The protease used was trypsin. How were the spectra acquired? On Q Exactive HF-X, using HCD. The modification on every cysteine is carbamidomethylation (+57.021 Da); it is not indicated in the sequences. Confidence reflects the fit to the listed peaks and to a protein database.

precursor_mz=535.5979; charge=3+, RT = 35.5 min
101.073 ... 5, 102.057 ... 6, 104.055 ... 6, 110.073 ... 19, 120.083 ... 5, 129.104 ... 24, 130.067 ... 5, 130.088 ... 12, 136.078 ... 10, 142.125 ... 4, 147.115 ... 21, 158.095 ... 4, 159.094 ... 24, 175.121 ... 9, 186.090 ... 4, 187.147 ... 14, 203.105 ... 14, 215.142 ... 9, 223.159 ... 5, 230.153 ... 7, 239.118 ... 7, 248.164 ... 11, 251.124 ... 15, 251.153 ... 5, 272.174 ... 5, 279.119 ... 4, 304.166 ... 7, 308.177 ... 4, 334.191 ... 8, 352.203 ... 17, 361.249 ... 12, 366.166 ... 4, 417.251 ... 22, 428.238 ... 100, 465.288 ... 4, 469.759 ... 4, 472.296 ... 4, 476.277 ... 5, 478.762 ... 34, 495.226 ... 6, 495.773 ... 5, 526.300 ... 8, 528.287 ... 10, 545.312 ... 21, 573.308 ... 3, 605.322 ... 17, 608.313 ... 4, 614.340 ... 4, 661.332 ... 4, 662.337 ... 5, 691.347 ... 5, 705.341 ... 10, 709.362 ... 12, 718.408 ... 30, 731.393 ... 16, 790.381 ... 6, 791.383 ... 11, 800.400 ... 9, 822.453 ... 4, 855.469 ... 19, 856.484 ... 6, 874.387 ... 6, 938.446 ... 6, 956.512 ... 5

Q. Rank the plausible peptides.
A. TKEEEEQWQIER
Estimated confidence: 99%

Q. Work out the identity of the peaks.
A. 175.12 -> y1 | 304.17 -> y2 | 417.25 -> y3 | 545.31 -> y4 | 731.39 -> y5 | 230.15 -> b2 | 874.39 -> b7 | 158.10 -> y1-NH3 | 528.29 -> y4-NH3 | 101.07 -> imm(Q) | 102.06 -> imm(E) | 159.09 -> imm(W)
Further peaks fit a co-eluting peptide: LTHIEDLTK [z=2] - 147.12 -> y1 | 215.14 -> b2 | 248.16 -> y2 | 352.20 -> b3 | 361.25 -> y3 | 465.29 -> b4 | 476.28 -> y4 | 605.32 -> y5 | 709.36 -> b6 | 718.41 -> y6 | 855.47 -> y7 | 956.51 -> y8